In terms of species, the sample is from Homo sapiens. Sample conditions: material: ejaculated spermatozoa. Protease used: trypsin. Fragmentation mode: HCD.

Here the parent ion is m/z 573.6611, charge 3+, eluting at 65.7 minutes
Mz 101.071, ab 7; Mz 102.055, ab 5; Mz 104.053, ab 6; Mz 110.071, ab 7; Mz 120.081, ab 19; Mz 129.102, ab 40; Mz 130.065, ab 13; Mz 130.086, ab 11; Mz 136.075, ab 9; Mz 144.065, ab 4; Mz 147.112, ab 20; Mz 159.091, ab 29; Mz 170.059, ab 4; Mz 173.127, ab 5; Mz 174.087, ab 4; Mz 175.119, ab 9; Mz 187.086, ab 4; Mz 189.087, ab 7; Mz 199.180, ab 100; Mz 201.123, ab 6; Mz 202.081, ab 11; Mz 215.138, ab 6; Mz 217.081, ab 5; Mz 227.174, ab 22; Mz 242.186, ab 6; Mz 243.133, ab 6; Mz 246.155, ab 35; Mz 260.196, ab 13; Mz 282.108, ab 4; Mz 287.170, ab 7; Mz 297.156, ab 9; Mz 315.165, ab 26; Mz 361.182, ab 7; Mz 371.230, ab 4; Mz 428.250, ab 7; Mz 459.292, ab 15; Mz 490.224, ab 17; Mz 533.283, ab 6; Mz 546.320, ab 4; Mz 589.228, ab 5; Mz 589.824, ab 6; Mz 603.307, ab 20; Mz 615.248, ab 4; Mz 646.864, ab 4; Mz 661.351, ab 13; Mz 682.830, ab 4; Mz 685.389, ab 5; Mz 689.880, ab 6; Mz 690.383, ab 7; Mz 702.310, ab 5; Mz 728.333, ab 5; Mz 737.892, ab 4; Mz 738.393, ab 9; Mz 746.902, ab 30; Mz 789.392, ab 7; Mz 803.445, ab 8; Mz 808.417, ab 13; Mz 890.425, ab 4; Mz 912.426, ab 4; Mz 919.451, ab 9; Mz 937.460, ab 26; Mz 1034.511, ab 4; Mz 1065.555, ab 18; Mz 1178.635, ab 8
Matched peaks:
ion	m/z
immonium Q	101.071
immonium E	102.055
immonium F	120.081
y(1)-H2O	129.102
y(1)-NH3	130.086
y(1)	147.112
SL-CO internal	173.127
NS-CO internal	174.087
a(2)	199.180
SL internal	201.123
NS internal	202.081
b(2)	227.174
y(2)-H2O	242.186
y(2)	260.196
INS-H2O internal	297.156
INS internal	315.165
y(3)-NH3	371.230
b(4)	428.250
y(4)	459.292
y(9)^2	533.283
y(10)^2	589.824
y(6)	661.351
y(12)^2	689.880
y(12)^2 iso1	690.383
y(13)-H2O^2	737.892
y(13)-NH3^2	738.393
y(13)^2	746.902
y(14)^2	803.445
y(7)	808.417
y(8)-H2O	919.451
y(8)	937.460
y(9)	1065.555
y(10)	1178.635
Call: LINSLLKEFSDAQIK (firm)
Formula: C78H131N19O24 | Monoisotopic mass: 1717.9614 Da | Matched intensity: 66% | From protein: Fibrous sheath-interacting protein 2 (FSIP2, Q5CZC0) | Location: 5831-5845 | Residues whose order the peaks leave open: S10-D11, A12-Q13